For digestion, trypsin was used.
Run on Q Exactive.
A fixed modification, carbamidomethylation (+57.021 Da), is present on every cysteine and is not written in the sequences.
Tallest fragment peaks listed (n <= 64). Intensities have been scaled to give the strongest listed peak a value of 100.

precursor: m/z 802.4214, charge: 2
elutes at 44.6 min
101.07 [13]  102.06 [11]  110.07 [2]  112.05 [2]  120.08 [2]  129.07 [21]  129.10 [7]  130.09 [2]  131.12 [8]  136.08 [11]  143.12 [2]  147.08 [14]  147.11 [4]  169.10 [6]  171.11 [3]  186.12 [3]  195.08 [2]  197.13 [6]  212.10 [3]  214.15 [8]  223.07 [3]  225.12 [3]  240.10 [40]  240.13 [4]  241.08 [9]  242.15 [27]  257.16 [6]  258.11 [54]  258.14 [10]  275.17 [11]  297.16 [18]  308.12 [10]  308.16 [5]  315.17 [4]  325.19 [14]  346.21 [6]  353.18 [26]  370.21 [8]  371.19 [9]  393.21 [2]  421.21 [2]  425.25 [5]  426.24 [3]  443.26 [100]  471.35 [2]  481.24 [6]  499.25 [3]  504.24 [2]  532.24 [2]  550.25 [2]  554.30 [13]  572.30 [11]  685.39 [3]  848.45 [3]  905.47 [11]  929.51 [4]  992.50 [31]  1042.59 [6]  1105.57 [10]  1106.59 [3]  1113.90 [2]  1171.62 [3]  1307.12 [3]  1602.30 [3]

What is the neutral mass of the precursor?
Evaluating 2 × (m/z − 1.00728) gives 1602.828 Da.

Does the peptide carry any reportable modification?
Modifications to report: none.

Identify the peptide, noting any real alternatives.
EQIQISGYIEPAQK
Assignment confidence: 0.99

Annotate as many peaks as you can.
y4 = 443.26, b2 = 258.11, b2-H2O = 240.10, y9 = 992.50, internal-QI = 242.15, b3-H2O = 353.18, internal-PAQ = 297.16, y5-H2O = 554.30, Imm-Q = 101.07, Imm-Y = 136.08, y5 = 572.30, y8 = 905.47, y2 = 275.17, a1 = 102.06, internal-SGY = 308.12, y2-NH3 = 258.14, b3 = 371.19, b2-NH3 = 241.08, internal-QI-CO = 214.15, internal-QIQ = 370.21, y1-H2O = 129.10, b4-H2O = 481.24, internal-PA = 169.10, y3 = 346.21, y2-H2O = 257.16, y4-H2O = 425.25, y1 = 147.11, y6 = 685.39, y4-NH3 = 426.24, b4 = 499.25, y7 = 848.45, internal-ISGY = 421.21, y1-NH3 = 130.09

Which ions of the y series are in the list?
y1, y2, y3, y4, y5, y6, y7, y8 and y9.

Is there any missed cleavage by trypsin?
No.

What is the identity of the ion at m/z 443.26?
The signal at m/z 443.26 corresponds to y4, namely the last 4 residues (PAQK), charge 1+.